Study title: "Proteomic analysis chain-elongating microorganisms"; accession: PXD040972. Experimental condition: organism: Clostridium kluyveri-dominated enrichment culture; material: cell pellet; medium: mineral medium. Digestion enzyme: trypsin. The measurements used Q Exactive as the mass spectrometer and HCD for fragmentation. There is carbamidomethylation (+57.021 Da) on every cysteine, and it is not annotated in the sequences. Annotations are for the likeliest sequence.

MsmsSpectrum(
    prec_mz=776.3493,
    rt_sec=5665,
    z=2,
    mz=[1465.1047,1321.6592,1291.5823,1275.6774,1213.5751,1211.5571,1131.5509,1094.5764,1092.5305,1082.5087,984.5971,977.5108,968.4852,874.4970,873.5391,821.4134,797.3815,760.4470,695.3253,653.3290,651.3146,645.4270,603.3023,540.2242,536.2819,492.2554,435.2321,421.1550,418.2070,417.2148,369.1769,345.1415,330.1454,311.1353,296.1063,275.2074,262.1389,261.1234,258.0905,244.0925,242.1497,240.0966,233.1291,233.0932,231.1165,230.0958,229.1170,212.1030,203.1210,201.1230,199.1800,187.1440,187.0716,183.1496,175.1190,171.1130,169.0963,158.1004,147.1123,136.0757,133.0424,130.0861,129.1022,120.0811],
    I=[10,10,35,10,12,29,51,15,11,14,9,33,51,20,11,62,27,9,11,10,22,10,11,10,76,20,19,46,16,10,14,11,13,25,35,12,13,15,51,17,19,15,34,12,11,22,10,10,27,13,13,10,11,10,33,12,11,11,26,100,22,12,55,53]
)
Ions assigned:
- 175.1190: y1 +R
- 435.2321: y3 +PY
- 536.2819: y4 +T
- 651.3146: y5 +D
- 821.4134: y7 +GI
- 968.4852: y8 +F
- 1131.5509: y9 +Y
- 1291.5823: y10 +C
- 261.1234: b2 +YP
- 421.1550: b3 +C
- 418.2070: y3-NH3
- 233.1291: a2
- 171.1130: int. GI
- 201.1230: int. ID-CO
- 229.1170: int. ID
- 230.0958: int. PC-CO
- 258.0905: int. PC
- 120.0811: F immonium
- 133.0424: C(cam) immonium
- 136.0757: Y immonium
Top hit: YPCYFGIDTPYR
Confidence: confident, 99%
Lower-ranked matches: none found
Modifications: only the fixed ones
Calculated monoisotopic mass: 1550.6864 Da
Cleavages seen: 8 of 11
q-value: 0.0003
Order not fixed by the main ion series: Y1-P2, G6-I7, P10-Y11